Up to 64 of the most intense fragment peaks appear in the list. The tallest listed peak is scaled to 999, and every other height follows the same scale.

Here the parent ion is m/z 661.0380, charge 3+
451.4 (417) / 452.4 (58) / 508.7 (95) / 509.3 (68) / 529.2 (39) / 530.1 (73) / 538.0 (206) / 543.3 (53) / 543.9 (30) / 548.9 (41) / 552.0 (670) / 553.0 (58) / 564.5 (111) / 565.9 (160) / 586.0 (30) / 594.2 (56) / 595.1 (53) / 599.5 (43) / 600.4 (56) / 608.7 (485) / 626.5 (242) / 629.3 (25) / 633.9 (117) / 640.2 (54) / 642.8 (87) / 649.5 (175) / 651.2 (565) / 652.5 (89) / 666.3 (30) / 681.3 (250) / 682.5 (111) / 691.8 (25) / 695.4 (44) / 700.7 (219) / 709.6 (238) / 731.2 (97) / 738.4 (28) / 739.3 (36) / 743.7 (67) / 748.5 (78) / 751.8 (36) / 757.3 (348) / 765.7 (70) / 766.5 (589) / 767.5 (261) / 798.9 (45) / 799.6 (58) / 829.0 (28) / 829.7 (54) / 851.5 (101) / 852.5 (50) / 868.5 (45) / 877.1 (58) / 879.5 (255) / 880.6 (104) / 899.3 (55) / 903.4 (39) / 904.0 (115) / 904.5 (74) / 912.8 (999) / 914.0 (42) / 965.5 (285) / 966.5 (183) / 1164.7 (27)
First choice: (tmtpro)-FNDGLNHLDSLK(tmtpro), probability 99%
Formula: C76[13C]14H143N19[15N]4O26
Calculated monoisotopic mass: 1980.0926 Da
Mass error: -0.2 ppm
Intensity explained: 53%
Bonds covered: 8 of 11
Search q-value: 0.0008
Termini: one end was not made by the enzyme
Residues the ladder does not order: F1-D3, D9-S10
Marked peaks: 552.0 = b7^2; 766.5 = y4; 651.2 = y9^2 or y3; 608.7 = b8^2; 451.4 = y1; 965.5 = b6; 767.5 = y4 M+1; 879.5 = y5; 681.3 = b3; 709.6 = b10^2; 966.5 = b6 M+1; 565.9 = y7^2; 564.5 = y2; 880.6 = y5 M+1; 851.5 = b5; 508.7 = y6^2; 748.5 = y4-18; 852.5 = b5 M+1; 738.4 = b4

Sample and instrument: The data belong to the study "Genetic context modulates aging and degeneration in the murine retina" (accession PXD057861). Biological source: Mus musculus. The sample: material: retina; mixed conditions: nine mouse strains at 4, 12 and 18 months, both sexes, plus pooled carrier channel. The sample was digested using trypsin. Acquired on Orbitrap Eclipse with CID. Fragment masses are of low resolution, good to about 0.5 m/z.